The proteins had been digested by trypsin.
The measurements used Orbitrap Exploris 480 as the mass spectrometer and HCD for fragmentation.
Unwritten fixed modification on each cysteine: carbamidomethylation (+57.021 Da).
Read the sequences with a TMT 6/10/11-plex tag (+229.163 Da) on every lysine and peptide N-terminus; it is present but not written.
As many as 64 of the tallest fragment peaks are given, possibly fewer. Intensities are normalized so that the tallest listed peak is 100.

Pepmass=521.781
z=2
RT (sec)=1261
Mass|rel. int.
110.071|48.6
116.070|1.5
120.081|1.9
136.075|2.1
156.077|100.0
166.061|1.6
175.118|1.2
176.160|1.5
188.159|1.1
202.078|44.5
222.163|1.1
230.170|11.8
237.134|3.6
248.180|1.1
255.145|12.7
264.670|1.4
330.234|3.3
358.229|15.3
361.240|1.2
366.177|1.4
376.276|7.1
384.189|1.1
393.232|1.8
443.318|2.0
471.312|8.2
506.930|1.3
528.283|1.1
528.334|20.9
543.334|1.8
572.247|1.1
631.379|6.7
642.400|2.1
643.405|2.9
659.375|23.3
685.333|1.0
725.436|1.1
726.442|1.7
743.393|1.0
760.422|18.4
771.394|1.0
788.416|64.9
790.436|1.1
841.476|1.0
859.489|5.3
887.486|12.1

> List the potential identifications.
QIGMEVH
Confidence: 99%
Competing matches: n/a

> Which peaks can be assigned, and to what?
110.071 is H immonium | 156.077 is y_1 | 230.170 is tag ion | 237.134 is y_2-H2O | 255.145 is y_2 | 330.234 is a_1 | 358.229 is b_1 | 366.177 is y_3-H2O | 384.189 is y_3 | 443.318 is a_2 | 471.312 is b_2 | 528.334 is b_3 | 572.247 is y_5 | 631.379 is a_4 | 659.375 is b_4 | 685.333 is y_6 | 760.422 is a_5 | 771.394 is b_5-NH3 | 788.416 is b_5 | 859.489 is a_6 | 887.486 is b_6

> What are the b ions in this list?
b1, b2, b3, b4, b5 and b6.

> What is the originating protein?
U32 family peptidase (EU348_12480, A0A411DNL8, Chryseobacterium indologenes), residues 110 to 116.

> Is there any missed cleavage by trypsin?
It has none.

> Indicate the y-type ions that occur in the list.
y1, y2, y3, y5 and y6.